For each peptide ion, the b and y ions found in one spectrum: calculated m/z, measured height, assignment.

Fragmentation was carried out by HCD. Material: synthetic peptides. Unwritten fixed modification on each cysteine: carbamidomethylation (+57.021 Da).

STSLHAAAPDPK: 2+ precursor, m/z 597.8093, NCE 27
147.113	3	y1+
189.087	1	b2+
244.166	100	y2+
276.119	2	b3+
403.711	4	y8++
456.245	4	y4+
460.253	1	y9++
503.769	4	y10++
526.262	8	b5+
527.282	4	y5+
597.299	12	b6+
598.320	71	y6+
668.336	10	b7+
669.357	10	y7+
739.373	20	b8+
806.416	8	y8+
951.453	59	b10+
1006.532	2	y10+

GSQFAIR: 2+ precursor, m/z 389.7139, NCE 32
145.061	15	b2+
175.119	48	y1+
253.658	1	y4++
273.119	2	b3+
288.203	25	y2+
359.240	68	y3+
506.309	100	y4+
634.367	28	y5+

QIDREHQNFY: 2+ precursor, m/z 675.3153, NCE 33
182.081	14	y1+
242.150	6	b2+
329.150	18	y2+
390.193	27	b6++
454.223	65	b7++
511.244	100	b8++
513.278	9	b4+
584.778	21	b9++
642.321	26	b5+
708.310	5	y5+
779.379	97	b6+
907.438	27	b7+
993.454	10	y7+
1021.481	16	b8+
1108.481	27	y8+
1221.565	10	y9+

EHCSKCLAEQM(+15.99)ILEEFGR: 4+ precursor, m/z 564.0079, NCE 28
175.119	2	y1+
232.140	7	y2+
267.109	8	b2+
375.693	4	y6++
379.209	19	y3+
415.178	7	b10+++
458.194	15	b7++
464.190	27	b11+++
493.713	5	b8++
508.251	34	y4+
558.234	12	b9++
622.263	33	b10++
637.294	100	y5+
695.781	54	b11++
750.378	60	y6+
752.323	20	b12++
808.865	2	b13++
863.462	11	y7+

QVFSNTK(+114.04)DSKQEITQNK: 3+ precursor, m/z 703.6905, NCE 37
147.113	34	y1+
195.111	3	y3++
228.134	31	b2+
261.156	88	y2+
375.203	7	b3+
389.214	20	y3+
490.262	100	y4+
494.775	4	y8++
538.291	4	y9++
603.346	31	y5+
677.325	7	b6+
716.873	10	y11++
732.389	34	y6+
767.397	20	y12++
824.418	9	y13++
860.447	31	y7+
867.934	15	y14++
941.469	16	y15++
988.542	9	y8+
1075.574	17	y9+
1190.601	23	y10+
1432.739	6	y11+

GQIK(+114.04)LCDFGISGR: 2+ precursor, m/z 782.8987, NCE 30
175.119	4	y1+
186.087	54	b2+
232.140	6	y2+
299.171	13	b3+
319.172	28	y3+
432.257	4	y4+
489.278	23	y5+
541.309	13	b4+
633.817	29	y10++
636.346	33	y6+
654.393	11	b5+
690.359	27	y11++
751.373	23	y7+
754.388	6	y12++
911.404	81	y8+
929.451	2	b7+
1024.488	100	y9+
1076.519	2	b8+
1133.541	2	b9+
1246.625	3	b10+
1266.626	35	y10+
1379.710	11	y11+

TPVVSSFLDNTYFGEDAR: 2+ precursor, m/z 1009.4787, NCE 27
175.119	16	y1+
199.108	24	b2+
246.156	25	y2+
298.176	100	b3+
361.183	12	y3+
397.245	60	b4+
484.277	24	b5+
547.247	38	y5+
571.309	9	b6+
694.315	35	y6+
718.377	12	b7+
831.461	12	b8+
857.379	27	y7+
860.894	4	y15++
946.488	12	b9+
958.427	20	y8+
958.955	10	y17++
1060.531	8	b10+
1072.469	35	y9+
1187.496	65	y10+
1300.580	48	y11+
1447.649	31	y12+
1534.681	31	y13+
1621.713	86	y14+
1720.781	31	y15+
1819.850	8	y16+

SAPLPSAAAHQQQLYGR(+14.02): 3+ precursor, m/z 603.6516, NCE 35
159.076	7	b2+
189.135	5	y1+
246.156	6	y2+
256.129	23	b3+
369.213	2	b4+
409.219	9	y3+
522.273	22	y8++
557.791	9	y9++
593.310	10	y10++
628.828	18	y11++
650.362	10	y5+
672.344	33	y12++
720.871	100	y13++
777.413	5	y14++
778.421	20	y6+
825.939	2	y15++
906.479	29	y7+
1043.538	25	y8+
1114.575	12	y9+
1185.612	6	y10+
1256.649	3	y11+
1343.682	3	y12+
1440.734	3	y13+

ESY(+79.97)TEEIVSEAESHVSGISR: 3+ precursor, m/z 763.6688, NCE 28
175.119	3	y1+
217.082	4	b2+
262.151	3	y2+
378.212	2	y7++
421.728	8	y8++
432.257	3	y4+
460.112	3	b3+
486.249	8	y9++
519.289	18	y5+
521.767	16	y10++
586.289	13	y11++
618.357	10	y6+
629.805	93	y12++
679.339	100	y13++
735.881	49	y14++
755.416	12	y7+
800.402	45	y15++
819.244	3	b6+
842.448	14	y8+
864.924	34	y16++
915.447	29	y17++
971.490	10	y9+
1036.962	8	y18++
1042.528	10	y10+
1171.570	3	y11+
1258.602	12	y12+
1357.671	7	y13+

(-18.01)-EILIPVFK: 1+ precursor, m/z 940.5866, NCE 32
147.113	1	y1+
294.181	22	y2+
338.207	13	b3+
393.250	1	y3+
451.292	19	b4+
490.302	100	y4+
548.344	2	b5+
603.386	2	y5+
647.413	1	b6+

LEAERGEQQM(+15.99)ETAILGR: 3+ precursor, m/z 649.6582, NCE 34
175.119	24	y1+
232.140	30	y2+
243.134	75	b2+
314.171	6	b3+
345.224	48	y3+
457.222	9	b8++
458.309	47	y4+
521.252	16	b9++
529.346	85	y5+
594.769	3	b10++
599.315	14	b5+
630.393	100	y6+
656.336	3	b6+
752.880	3	y13++
759.436	77	y7+
785.379	57	b7+
817.402	11	y14++
852.920	49	y15++
906.471	20	y8+
913.437	53	b8+
917.442	19	y16++
1041.496	29	b9+

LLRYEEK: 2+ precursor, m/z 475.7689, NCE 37
147.113	66	y1+
227.175	10	b2+
276.155	26	y2+
338.195	3	b5++
383.277	44	b3+
405.198	3	y3+
419.227	7	y6++
546.340	17	b4+
568.261	8	y4+
675.382	100	b5+
724.362	26	y5+
804.425	51	b6+
837.446	41	y6+

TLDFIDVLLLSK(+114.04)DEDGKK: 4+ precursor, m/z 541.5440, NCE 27
147.113	3	y1+
215.139	11	b2+
330.166	8	b3+
332.229	4	y3+
378.531	1	y9+++
416.226	5	y10+++
447.256	2	y4+
453.921	4	y11+++
467.235	4	y7++
477.234	10	b4+
486.944	1	y12+++
510.751	30	y8++
562.981	1	y14+++
567.293	72	y9++
576.299	2	y5+
590.318	5	b5+
623.836	100	y10++
680.378	56	y11++
691.326	7	y6+
705.345	26	b6+
729.912	16	y12++
787.425	39	y13++
804.414	17	b7+
843.967	26	y14++
917.498	8	b8+
933.464	3	y7+
1020.496	10	y8+
1030.582	1	b9+
1133.580	3	y9+

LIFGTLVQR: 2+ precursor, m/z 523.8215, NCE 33
175.119	4	y1+
227.175	22	b2+
303.178	3	y2+
402.246	8	y3+
410.737	2	y7++
515.330	6	y4+
616.378	7	y5+
673.399	31	y6+
820.468	100	y7+
933.552	4	y8+